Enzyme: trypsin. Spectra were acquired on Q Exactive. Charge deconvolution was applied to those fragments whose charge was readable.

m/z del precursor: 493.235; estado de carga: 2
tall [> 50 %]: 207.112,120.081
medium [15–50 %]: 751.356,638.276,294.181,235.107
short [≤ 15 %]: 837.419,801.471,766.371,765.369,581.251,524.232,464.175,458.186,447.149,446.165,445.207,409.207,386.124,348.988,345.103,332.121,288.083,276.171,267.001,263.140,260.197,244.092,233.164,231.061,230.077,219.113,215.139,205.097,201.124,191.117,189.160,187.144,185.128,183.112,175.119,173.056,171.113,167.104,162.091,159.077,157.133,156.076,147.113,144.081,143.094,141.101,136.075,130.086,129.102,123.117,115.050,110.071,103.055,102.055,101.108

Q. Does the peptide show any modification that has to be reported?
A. No.

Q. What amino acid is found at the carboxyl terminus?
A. Lysine, K.

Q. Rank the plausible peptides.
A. SFIGGDDFK
Est. probability: 99%
Not ruled out: none in contention

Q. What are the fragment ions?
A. 101.108 Imm-K, 115.050 internal GG, 120.081 Imm-F, 129.102 y1-H2O, 130.086 y1-NH3, 147.113 y1, 171.113 internal IG, 173.056 internal GD, 207.112 a2, 230.077 internal GGD, 231.061 internal DD, 235.107 b2, 276.171 y2-H2O, 288.083 internal GDD, 294.181 y2, 345.103 internal GGDD, 409.207 y3, 524.232 y4, 581.251 y5, 638.276 y6, 751.356 y7

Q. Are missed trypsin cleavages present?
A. No missed sites.